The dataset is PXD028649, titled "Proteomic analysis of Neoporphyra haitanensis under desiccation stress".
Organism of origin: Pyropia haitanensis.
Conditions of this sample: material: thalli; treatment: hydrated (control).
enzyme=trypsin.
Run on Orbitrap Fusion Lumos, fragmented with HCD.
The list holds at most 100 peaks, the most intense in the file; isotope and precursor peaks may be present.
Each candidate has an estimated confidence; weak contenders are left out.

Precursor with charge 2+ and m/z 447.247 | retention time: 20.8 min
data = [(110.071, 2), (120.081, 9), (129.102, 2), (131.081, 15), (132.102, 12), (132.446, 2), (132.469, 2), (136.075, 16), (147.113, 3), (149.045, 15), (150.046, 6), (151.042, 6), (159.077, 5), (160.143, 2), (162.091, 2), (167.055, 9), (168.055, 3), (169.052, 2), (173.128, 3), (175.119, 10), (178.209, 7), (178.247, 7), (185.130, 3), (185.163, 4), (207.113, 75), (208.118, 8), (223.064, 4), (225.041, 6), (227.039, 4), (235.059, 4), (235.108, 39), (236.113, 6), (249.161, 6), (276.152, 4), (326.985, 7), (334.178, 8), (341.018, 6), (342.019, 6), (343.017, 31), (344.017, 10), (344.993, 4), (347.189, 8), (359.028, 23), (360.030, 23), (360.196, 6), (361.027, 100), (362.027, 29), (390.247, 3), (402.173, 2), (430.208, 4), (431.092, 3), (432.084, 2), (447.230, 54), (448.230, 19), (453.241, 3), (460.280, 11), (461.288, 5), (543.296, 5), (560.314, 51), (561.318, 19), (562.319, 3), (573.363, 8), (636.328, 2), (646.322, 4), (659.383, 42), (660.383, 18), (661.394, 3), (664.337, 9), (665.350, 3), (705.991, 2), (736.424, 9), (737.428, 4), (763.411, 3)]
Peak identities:
175.119: y1 +R
360.196: y3 +GQ
560.314: y5 +LS
659.383: y6 +V
235.108: b2 +SF
334.178: b3 +V
430.208: y4-NH3
207.113: a2
120.081: Imm-F
208.118: a2 isotope
236.113: b2 isotope
561.318: y5 isotope
562.319: y5 2nd isotope
660.383: y6 isotope
Rank 1: SFVLSGQR
Estimated probability: 0.80
Measured neutral mass: 892.479 Da